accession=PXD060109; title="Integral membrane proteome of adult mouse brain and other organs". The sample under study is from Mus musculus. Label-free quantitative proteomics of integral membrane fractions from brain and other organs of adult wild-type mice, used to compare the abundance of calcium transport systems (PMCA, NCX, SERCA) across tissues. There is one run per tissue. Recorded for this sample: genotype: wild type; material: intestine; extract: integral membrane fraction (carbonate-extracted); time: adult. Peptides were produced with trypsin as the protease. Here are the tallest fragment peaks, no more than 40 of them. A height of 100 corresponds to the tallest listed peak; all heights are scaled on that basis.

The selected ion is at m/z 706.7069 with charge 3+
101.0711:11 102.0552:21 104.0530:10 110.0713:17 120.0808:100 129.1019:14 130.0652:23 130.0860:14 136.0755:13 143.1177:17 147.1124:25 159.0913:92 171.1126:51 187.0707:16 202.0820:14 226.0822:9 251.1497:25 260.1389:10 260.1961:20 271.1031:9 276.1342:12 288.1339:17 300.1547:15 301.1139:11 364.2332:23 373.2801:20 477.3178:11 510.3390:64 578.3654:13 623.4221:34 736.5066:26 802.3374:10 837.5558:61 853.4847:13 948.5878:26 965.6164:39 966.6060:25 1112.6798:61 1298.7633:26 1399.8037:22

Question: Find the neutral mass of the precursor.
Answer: In daltons, 2117.099, from (m/z − 1.00728) × 3.

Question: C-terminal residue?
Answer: Lysine, written K.

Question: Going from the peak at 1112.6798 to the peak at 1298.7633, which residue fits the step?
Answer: The gap is 186.0835, which matches tryptophan (W), residue mass 186.0793.

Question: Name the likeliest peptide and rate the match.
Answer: LGENSSMTWFQTLIHLLK
How sure: secure

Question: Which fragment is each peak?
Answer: imm(Q) at 101.07; imm(E) at 102.06; imm(M) at 104.05; imm(H) at 110.07; imm(F) at 120.08; y1-H2O+ at 129.10; y1-NH3+ at 130.09; a2+ at 143.12; y1+ at 147.11; imm(W) at 159.09; b2+ at 171.11; int GE at 187.07; int NS at 202.08; int IH at 251.15; int TW-CO at 260.14; y2+ at 260.20; int FQ at 276.13; int TW at 288.13; b3+ at 300.15; int GEN at 301.11; int LIH at 364.23; y3+ at 373.28; int LIHL at 477.32; y4+ at 510.34; y5+ at 623.42; y6+ at 736.51; b8-H2O+ at 802.34; y7+ at 837.56; y8-NH3+ at 948.59; y8+ at 965.62; y9+ at 1112.68; y10+ at 1298.76; y11+ at 1399.80

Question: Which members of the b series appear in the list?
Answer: b2 and b3.